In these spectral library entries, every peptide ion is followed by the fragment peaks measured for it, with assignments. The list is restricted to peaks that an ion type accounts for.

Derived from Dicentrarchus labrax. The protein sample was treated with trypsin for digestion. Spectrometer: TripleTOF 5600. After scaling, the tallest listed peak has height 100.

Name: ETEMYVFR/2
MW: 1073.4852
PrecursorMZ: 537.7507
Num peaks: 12
136.077 9 Y immonium
213.089 16 b2-H2O
322.186 52 y2
342.126 39 b3-H2O
421.253 64 y3
473.164 27 b4-H2O
584.324 100 y4
636.229 25 b5-H2O
715.369 43 y5
735.297 7 b6-H2O
826.393 9 y6-H2O
844.399 38 y6
P(correct): 99%

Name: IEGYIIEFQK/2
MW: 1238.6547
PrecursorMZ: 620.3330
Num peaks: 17
147.113 4 y1
215.139 33 a2
243.134 33 b2
258.148 6 y2-NH3
300.155 12 b3
334.176 11 internal GYI
422.236 11 y3
463.226 21 b4
533.264 6 y4-H2O
551.272 22 y4
576.297 16 b5
664.356 19 y5
689.392 4 b6
777.437 31 y6
940.492 9 y7
997.530 100 y8
1126.561 22 y9
P(correct): 99%

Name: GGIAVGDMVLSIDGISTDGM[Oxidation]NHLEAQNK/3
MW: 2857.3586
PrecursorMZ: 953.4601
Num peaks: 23
228.134 49 b3
271.176 20 a4
299.169 79 b4
370.245 30 a5
398.241 54 b5
460.255 22 y4
570.291 11 b7
589.292 14 y5
701.322 24 b8
800.390 27 b9
913.487 30 b10
973.459 37 y18(2+)
1093.541 14 y10-CH4SO
1157.534 25 y10
1202.556 19 y22(2+)
1231.073 100 y23(2+)
1272.575 14 y11
1460.641 45 y13
1745.790 22 y16
1858.851 12 y17
2058.980 34 y19
2158.011 15 y20
2560.209 24 y24
P(correct): 99%

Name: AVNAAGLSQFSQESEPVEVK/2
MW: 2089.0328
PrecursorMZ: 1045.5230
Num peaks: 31
246.184 11 y2
285.157 16 b3
314.143 6 internal NAAG
356.194 15 b4
357.207 14 y3-H2O
375.224 15 y3
399.236 5 a5
410.200 8 b5-NH3
427.227 10 b5
569.335 9 a7
571.342 100 y5
580.299 10 b7-NH3
597.332 22 b7
666.352 7 b8-H2O
682.370 5 y6-H2O
700.395 11 y6
787.417 25 y7
794.405 5 b9-H2O
812.421 7 b9
916.449 19 y8
942.460 6 b10-NH3
959.485 11 b10
1027.499 5 y9-NH3
1131.542 33 y10
1278.613 33 y11
1303.627 7 b13
1389.649 14 y12-NH3
1406.674 21 y12
1475.713 5 y13-H2O
1493.698 61 y13
2090.039 35 prec
P(correct): 99%

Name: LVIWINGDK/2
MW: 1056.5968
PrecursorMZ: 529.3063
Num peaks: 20
130.088 2 y1-NH3
147.111 2 y1
185.166 23 a2
213.162 28 b2
262.137 2 y2
272.177 7 internal IW-CO
300.174 12 internal IW
319.165 6 y3
326.248 5 b3
416.178 5 y4-NH3
423.226 11 y7(2+)
433.204 20 y4
512.329 3 b4
546.290 33 y5
625.414 1 b5
715.338 3 y6-NH3
732.372 63 y6
827.443 3 y7-H2O
845.452 100 y7
944.526 6 y8
P(correct): 99%